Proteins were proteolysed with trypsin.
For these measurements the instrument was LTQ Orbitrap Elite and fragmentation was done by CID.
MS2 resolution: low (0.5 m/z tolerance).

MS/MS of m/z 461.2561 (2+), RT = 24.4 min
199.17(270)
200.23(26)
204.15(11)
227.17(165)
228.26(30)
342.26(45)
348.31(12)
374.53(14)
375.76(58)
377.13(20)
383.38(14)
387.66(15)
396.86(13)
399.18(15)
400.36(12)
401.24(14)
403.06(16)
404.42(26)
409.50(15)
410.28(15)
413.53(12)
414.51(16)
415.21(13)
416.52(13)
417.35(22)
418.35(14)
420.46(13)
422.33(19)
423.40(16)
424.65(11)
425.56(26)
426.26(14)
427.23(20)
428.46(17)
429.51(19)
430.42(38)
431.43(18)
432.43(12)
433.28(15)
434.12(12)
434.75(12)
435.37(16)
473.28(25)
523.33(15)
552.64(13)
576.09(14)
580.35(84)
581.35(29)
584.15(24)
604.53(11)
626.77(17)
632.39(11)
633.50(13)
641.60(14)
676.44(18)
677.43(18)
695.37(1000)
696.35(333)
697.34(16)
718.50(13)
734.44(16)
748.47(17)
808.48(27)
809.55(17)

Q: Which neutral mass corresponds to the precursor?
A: The calculation (m/z − 1.00728) × 2 returns 920.498 Da.

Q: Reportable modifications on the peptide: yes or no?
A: The answer is no.

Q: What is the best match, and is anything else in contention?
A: LLDGAFTGK
Certainty: 0.98
Lower-ranked matches: none in contention

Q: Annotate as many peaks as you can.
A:
y6	580.35
y7	695.37
y8	808.48
b2	227.17
b3	342.26
a2	199.17
y6 M+1	581.35
y7 M+1	696.35
y8 M+1	809.55

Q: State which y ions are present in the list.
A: y6, y7 and y8.